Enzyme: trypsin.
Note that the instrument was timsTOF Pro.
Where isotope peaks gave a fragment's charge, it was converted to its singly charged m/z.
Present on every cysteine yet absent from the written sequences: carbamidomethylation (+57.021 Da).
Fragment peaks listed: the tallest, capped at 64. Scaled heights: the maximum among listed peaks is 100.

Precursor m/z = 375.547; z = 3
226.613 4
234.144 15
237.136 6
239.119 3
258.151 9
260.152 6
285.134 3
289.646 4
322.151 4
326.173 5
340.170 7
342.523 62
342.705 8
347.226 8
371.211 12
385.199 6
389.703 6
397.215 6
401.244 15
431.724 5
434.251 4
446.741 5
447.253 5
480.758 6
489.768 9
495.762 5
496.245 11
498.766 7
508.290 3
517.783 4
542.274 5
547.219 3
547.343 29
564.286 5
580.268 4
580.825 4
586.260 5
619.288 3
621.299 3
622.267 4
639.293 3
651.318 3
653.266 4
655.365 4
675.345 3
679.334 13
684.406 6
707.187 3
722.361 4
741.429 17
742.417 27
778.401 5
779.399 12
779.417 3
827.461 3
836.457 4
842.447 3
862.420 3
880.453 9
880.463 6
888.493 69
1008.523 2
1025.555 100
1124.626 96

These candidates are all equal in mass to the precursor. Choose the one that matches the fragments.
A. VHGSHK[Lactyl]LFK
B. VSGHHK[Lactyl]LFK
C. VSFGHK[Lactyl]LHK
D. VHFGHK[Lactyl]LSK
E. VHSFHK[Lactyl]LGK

D - VHFGHK[Lactyl]LSK.

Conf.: fairly confident, 90%
Annotation: 234.144 y2+, 347.226 y3+, 547.343 y4+, 684.406 y5+, 342.705 y5++, 741.429 y6+, 371.211 y6++, 888.493 y7+, 1025.555 y8+, 342.523 y8+++, 237.136 b2+, 289.646 b5++, 778.401 b6+, 389.703 b6++, 489.768 b8++, 1008.523 y8-NH3+, 480.758 b8-H2O++, 1124.626 precursor+, 285.134 int(HF), 508.290 int(GHK[Lactyl]L), 542.274 int(FGHK[Lactyl])